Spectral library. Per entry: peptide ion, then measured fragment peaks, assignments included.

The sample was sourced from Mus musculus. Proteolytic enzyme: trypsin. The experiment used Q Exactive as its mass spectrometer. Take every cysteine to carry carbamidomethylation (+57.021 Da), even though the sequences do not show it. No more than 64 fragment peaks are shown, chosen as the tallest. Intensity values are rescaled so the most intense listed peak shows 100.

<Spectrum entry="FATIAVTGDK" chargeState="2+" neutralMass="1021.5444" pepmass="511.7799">
<x>130.087 136.076 141.217 147.113 157.134 169.134 171.114 175.120 187.145 191.119 197.129 200.140 215.140 219.114 262.140 268.167 274.104 286.177 288.204 302.150 319.162 320.162 357.216 387.240 396.128 420.210 429.241 444.210 498.304 519.280 590.316 596.788 690.304 703.401 786.440 804.449 814.432 857.472 875.485</x>
<y>7 5 2 6 7 6 2 6 28 45 3 3 12 25 6 5 7 11 4 16 19 12 3 5 4 58 4 12 4 28 100 5 5 28 4 57 6 5 19</y>
<label>"y(1)-NH3" "" "" "y(1)" "" "" "int. AV" "" "int. TI-CO" "a(2)" "int. TI-H2O" "" "int. TI" "b(2)" "y(2)" "int. ATI-H2O" "int. TGD" "int. ATI" "" "b(3)-H2O" "y(3)" "b(3)" "int. ATIA" "" "" "y(4)" "y(9)-H2O 2+" "" "" "y(5)" "y(6)" "" "" "y(7)" "y(8)-H2O" "y(8)" "" "y(9)-H2O" "y(9)"</label>
</Spectrum>
Confidence: near certain, 99%

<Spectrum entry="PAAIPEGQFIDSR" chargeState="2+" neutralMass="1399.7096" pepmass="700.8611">
<x>141.103 143.118 157.134 167.082 169.098 171.113 175.120 181.098 187.145 199.108 215.140 227.103 231.081 240.135 244.166 262.152 325.187 325.224 353.220 360.153 377.179 412.184 493.203 516.278 524.756 568.346 603.312 637.331 639.384 787.365 815.392 822.414 905.522 951.456 1030.496 1039.469 1048.508 1161.592 1186.538 1232.624 1303.676 1304.673</x>
<y>8 3 2 1 24 1 1 1 2 1 1 1 1 65 4 26 1 23 4 1 1 1 1 4 6 2 2 1 2 4 1 11 3 3 3 2 100 4 2 5 1 1</y>
<label>"a(2)" "" "" "" "b(2)" "" "y(1)" "" "" "int. PE-CO" "" "int. PE" "" "b(3)" "" "y(2)" "" "a(4)" "b(4)" "y(3)-NH3" "y(3)" "int. PEGQ" "" "" "y(9) 2+" "" "" "y(5)" "" "" "" "y(7)" "" "y(8)" "y(9)-H2O" "" "y(9)" "y(10)" "" "y(11)" "y(12)" "y(12) M+1"</label>
</Spectrum>
Confidence: near certain, 99%